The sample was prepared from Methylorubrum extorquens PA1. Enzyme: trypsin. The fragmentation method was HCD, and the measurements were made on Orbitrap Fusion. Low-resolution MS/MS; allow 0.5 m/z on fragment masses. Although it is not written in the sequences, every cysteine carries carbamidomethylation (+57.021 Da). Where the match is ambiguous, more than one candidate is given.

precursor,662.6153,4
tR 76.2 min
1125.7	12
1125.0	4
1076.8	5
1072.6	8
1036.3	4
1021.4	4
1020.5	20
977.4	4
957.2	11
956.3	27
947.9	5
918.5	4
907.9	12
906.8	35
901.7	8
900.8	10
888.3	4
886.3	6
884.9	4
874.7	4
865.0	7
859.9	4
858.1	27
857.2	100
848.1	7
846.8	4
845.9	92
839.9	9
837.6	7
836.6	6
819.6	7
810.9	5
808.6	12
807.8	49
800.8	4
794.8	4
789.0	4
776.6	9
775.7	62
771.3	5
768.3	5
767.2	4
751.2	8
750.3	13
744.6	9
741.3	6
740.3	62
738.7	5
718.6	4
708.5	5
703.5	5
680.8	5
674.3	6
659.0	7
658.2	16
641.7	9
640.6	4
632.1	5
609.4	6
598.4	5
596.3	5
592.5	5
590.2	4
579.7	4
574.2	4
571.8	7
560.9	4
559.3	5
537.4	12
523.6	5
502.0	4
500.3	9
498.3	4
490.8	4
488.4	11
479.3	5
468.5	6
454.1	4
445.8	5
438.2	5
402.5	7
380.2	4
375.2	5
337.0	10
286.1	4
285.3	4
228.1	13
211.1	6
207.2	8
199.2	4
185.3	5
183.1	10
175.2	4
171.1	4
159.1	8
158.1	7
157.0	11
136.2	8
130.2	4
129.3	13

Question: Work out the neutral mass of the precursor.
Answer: M = (m/z − 1.00728) × 4 = 2646.432 Da.

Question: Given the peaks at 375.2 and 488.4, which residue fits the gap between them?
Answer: The gap equals 113.2 and corresponds to leucine or isoleucine (L/I), which has a residue mass of 113.1.

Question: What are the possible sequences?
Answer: INGNPIKVVYAYSRPEWTALVTR
P(correct): 99%
Other contenders: none

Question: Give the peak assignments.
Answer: 175.2 is y1 +R; 375.2 is y3 +VT; 488.4 is y4 +L; 559.3 is y5 +A; 1072.6 is y9; 740.3 is y12^2 +YSR; 775.7 is y13^2 +A; 857.2 is y14^2 +Y; 906.8 is y15^2 +V; 956.3 is y16^2 +V; 1020.5 is y17^2 +K; 1076.8 is y18^2 +I; 807.8 is y21^3 +GNP; 845.9 is y22^3 +N; 228.1 is b2 +IN; 285.3 is b3 +G; 609.4 is b6 +NPI; 836.6 is b8 +KV; 157.0 is y1-H2O; 136.2 is Imm-Y; 159.1 is Imm-W

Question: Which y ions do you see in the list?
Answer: y1, y3, y4, y5, y9, y12, y13, y14, y15, y16, y17, y18, y21 and y22.